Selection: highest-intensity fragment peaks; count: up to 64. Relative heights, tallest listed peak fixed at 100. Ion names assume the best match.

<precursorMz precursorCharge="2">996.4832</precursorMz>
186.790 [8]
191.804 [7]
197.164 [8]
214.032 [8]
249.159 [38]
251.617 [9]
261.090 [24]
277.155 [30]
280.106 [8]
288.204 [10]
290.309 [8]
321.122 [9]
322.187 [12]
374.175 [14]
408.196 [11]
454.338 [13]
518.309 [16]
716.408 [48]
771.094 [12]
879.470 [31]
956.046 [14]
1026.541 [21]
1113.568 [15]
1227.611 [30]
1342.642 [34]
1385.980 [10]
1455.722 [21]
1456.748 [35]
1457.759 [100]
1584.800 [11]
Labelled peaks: y2+ +FR = 322.19; y4+ +PV = 518.31; y6+ +PT = 716.41; y7+ +Y = 879.47; y8+ +F = 1026.54; y9+ +S = 1113.57; y10+ +N = 1227.61; y11+ +D = 1342.64; y12+ +I = 1455.72; b2+ +YL = 277.16; b3+ +M = 408.20; a2+ = 249.16; int. ME = 261.09; int. LME = 374.18
Peptide call: YLMEIDNSFYPTPVFR, probability 99%
PTMs: none | Calculated monoisotopic mass: 1990.9499 Da | Mass error: +1.0 ppm | Intensity explained: 56% | Bond coverage: 11 of 15 | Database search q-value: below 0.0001 | Protein match: arsenite-transporting ATPase (CT0348, Q8KFH8) | Taxon: Chlorobaculum tepidum | Observed mass: 1990.952 Da

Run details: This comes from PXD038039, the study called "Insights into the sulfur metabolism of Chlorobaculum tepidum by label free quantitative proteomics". The sample originates from Chlorobaculum tepidum TLS. Sample conditions: material: whole cell lysate; time: 20 hours post incubation. Digested with trypsin. The fragmentation method was HCD.